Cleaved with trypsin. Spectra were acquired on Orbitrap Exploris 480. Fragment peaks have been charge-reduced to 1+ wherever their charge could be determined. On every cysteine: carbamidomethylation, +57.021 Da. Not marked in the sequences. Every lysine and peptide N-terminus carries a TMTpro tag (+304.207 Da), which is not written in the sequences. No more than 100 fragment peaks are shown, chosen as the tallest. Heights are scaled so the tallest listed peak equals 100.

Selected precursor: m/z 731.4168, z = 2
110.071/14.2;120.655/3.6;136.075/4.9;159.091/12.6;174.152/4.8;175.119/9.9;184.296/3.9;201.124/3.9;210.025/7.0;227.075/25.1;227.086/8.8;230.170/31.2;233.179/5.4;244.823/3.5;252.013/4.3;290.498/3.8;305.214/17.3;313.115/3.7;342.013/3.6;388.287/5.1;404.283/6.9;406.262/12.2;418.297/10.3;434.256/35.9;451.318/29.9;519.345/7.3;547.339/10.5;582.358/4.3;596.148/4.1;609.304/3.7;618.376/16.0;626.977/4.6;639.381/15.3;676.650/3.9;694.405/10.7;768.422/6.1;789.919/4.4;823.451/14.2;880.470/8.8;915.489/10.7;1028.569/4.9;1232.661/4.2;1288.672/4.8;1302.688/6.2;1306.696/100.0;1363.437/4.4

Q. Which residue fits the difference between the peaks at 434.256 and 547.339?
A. They sit 113.083 apart, and that matches leucine or isoleucine (L/I) (residue mass 113.084).

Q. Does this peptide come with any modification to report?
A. Modifications to report: none.

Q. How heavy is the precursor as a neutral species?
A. 1460.819 Da, where the mass equals 2 times (m/z − 1.00728).

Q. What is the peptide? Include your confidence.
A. EIFEGMK (99%)

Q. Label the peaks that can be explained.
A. whole tag = 305.214, a1+ = 406.262, b1+ = 434.256, y1+ = 451.318, a2+ = 519.345, b2+ = 547.339, y2+ = 582.358, y3+ = 639.381, b3+ = 694.405, y4+ = 768.422, b4+ = 823.451, b5+ = 880.470, y5+ = 915.489, y6+ = 1028.569

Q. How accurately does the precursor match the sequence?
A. By calculation the m/z is 731.4170, which means an error of -0.3 ppm.